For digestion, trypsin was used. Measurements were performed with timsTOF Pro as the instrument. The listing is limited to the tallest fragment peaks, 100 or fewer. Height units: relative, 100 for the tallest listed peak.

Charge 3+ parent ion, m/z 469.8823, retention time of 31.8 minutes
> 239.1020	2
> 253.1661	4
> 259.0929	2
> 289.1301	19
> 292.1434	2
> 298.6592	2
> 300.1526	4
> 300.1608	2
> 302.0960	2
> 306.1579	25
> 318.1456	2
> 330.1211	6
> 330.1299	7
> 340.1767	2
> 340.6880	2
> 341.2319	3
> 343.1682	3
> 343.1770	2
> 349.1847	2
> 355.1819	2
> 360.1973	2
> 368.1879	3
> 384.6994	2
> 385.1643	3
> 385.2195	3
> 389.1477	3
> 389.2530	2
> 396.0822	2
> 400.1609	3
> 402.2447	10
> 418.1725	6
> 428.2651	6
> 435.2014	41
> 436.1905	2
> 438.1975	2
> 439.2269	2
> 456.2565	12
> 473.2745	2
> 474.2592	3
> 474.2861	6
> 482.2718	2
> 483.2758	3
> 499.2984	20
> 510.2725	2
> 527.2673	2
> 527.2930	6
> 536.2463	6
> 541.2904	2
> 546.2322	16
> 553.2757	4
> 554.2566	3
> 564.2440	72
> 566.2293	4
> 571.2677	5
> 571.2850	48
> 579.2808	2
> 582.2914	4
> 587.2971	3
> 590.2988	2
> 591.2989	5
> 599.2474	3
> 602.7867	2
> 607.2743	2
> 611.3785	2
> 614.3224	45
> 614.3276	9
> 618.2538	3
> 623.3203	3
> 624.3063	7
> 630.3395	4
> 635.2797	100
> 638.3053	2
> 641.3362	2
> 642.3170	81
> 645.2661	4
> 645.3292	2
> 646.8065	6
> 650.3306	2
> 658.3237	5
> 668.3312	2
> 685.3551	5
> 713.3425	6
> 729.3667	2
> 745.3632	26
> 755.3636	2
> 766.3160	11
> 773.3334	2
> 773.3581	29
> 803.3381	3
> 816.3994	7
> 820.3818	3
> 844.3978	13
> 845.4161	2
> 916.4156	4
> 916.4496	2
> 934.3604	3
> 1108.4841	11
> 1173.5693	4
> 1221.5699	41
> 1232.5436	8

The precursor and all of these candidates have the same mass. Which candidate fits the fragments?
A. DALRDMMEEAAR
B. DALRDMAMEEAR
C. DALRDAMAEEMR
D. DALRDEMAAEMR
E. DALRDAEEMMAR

Option: C; peptide: DALRDAMAEEMR.

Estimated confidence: 0.99
Fragment matches:
259.09 → internal-EE
289.13 → y2-NH3+
300.15 → b3+
306.16 → y2+
318.15 → y5++
330.13 → internal-AEE
385.22 → internal-LRD
389.15 → internal-DAMA
418.17 → y3-NH3+
435.20 → y3+
439.23 → b4-NH3+
456.26 → b4+
546.23 → y4-H2O+
553.28 → b5-H2O+
554.26 → b5-NH3+
564.24 → y4+
571.29 → b5+
614.32 → a6+
618.25 → y5-NH3+
624.31 → b6-H2O+
635.28 → y5+
642.32 → b6+
646.81 → y11++
745.36 → a7+
766.32 → y6+
773.36 → b7+
816.40 → a8+
844.40 → b8+
1108.48 → y9+
1221.57 → y10+